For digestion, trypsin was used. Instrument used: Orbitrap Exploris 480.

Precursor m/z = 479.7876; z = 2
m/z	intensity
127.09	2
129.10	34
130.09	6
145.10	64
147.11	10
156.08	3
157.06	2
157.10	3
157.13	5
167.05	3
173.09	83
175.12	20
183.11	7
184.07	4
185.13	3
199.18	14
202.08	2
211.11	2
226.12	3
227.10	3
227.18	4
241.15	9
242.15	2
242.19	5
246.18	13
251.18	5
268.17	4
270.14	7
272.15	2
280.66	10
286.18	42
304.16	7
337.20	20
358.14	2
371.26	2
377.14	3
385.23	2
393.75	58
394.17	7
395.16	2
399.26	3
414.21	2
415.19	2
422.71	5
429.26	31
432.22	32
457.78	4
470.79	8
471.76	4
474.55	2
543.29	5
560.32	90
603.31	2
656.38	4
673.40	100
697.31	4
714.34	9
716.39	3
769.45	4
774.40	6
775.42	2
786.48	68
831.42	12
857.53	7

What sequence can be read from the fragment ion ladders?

Taking the precursor at m/z 479.7876 with its charge of 2+, we get a neutral mass of 957.561 Da.

y ladder, starting at 19.018 for water plus a proton, read from the C-terminus:
y1 175.12: +156.10 = R
y2 304.16: +129.04 = E
y3 432.22: +128.06 = Q
y4 560.32: +128.10 = K
y5 673.40: +113.08 = L/I
y6 786.48: +113.08 = L/I
Going from the last y ion to the whole peptide (MH+): 172.09 = a gap that could be A + T

b series, N-terminal residue first, counted from a proton (1.007):
b2 173.09: +172.08 = a gap that could be A + T
b3 286.18: +113.09 = L/I
b4 399.26: +113.08 = L/I

Partial sequence: [gap 172.08]LLKQER. Any L could be I.

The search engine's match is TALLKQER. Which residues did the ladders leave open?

172.08: TA, 172.085 by calculation
Calculated mass 957.561 Da; observed 957.561 Da.

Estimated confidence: very strong
Assignments: 175.12 y1, 304.16 y2, 432.22 y3, 560.32 y4, 280.66 y4^2, 673.40 y5, 337.20 y5^2, 786.48 y6, 393.75 y6^2, 429.26 y7^2, 173.09 b2, 286.18 b3, 399.26 b4, 414.21 y3-H2O, 415.19 y3-NH3, 543.29 y4-NH3, 272.15 y4-NH3^2, 656.38 y5-NH3, 769.45 y6-NH3, 385.23 y6-NH3^2, 268.17 b3-H2O, 145.10 a2, 371.26 a4, 470.79 p-H2O^2, 157.13 int. AL-CO, 185.13 int. AL, 199.18 int. LL-CO, 227.18 int. LL, 242.19 int. LK